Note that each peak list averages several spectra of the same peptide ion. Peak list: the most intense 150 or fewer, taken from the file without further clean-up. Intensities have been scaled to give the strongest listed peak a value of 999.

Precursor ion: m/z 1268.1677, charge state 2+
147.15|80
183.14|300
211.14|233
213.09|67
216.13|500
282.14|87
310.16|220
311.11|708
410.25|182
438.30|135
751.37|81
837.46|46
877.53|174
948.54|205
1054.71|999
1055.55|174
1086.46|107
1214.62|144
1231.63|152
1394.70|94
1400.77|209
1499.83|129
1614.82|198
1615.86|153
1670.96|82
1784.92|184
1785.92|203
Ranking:
1. GASLVPLLGIDVWEHAYYLQYK | 99%
Modifications: none; Chemical formula: C122H179N27O32; Calculated mass: 2534.3209 Da; Bonds covered: 12 of 21
Matched peaks: y1 at 147.15, y2 at 310.16, y3 at 438.30, y6 at 877.53, y7 at 948.54, y9 at 1214.62, y10 at 1400.77, y11 at 1499.83, y12 at 1614.82, y14 at 1784.92, y17²⁺ at 1054.71, b3 at 216.13, b8 at 751.37, b4-H2O at 311.11, b5-H2O at 410.25, y12 13C at 1615.86, y14 13C at 1785.92

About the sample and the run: Taxon: Zea mays. Fragmentation: HCD. Fragments were measured at unit resolution, so match them within 0.5 m/z.